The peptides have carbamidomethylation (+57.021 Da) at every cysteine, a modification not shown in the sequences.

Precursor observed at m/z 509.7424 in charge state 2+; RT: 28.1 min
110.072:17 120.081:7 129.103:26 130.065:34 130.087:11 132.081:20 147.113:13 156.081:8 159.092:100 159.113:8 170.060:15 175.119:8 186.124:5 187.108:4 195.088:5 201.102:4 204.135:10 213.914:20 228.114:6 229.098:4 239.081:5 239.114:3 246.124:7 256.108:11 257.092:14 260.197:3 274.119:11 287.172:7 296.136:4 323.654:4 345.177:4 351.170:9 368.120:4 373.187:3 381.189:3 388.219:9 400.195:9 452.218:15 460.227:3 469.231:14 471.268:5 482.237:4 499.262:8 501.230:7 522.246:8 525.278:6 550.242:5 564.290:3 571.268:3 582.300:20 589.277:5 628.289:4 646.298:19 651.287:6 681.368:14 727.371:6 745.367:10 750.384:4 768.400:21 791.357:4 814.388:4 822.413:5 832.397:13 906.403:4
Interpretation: WSVGHTM[Oxidation]GK, 99%
Modifications: oxidation on M7 | Elemental formula: C44H67N13O13S | Calculated monoisotopic mass: 1017.4702 Da | Mass error: +0.0 ppm | Explained intensity: 62% | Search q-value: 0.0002 | Protein match: Ubiquinol-cytochrome c reductase complex assembly factor 4 (UQCC4, Q4G0I0) | Protein positions: 62-70 | Taxon: Homo sapiens | Measured neutral mass: 1017.470 Da | Residues whose order the peaks leave open: none
Fragment annotation:
y1	147.113
y2	204.135
y3	351.170
y4	452.218
y5	589.277
y6	646.298
y6 2+	323.654
y7	745.367
y8	832.397
b2	274.119
b3	373.187
y1-H2O	129.103
y1-NH3	130.087
y2-H2O	186.124
y2-NH3	187.108
y3-CH4SO	287.172
y4-CH4SO	388.219
y5-CH4SO	525.278
y5-H2O	571.268
y6-CH4SO	582.300
y6-H2O	628.289
y7-CH4SO	681.368
y8-CH4SO	768.400
y8-H2O	814.388
b2-H2O	256.108
a2	246.124
precursor-NH3 2+	501.230
internal GH	195.088
internal HT	239.114
internal GHT	296.136
internal SVGH	381.189
immonium H	110.072
immonium W	159.092

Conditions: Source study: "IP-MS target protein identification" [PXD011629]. Experimental condition: material: SDS-PAGE gel band of immunoprecipitate; treatment: immunoprecipitation with monoclonal antibody; extract: antibody pull-down, in-gel digest. Cleaved with trypsin. Precursors were fragmented using HCD.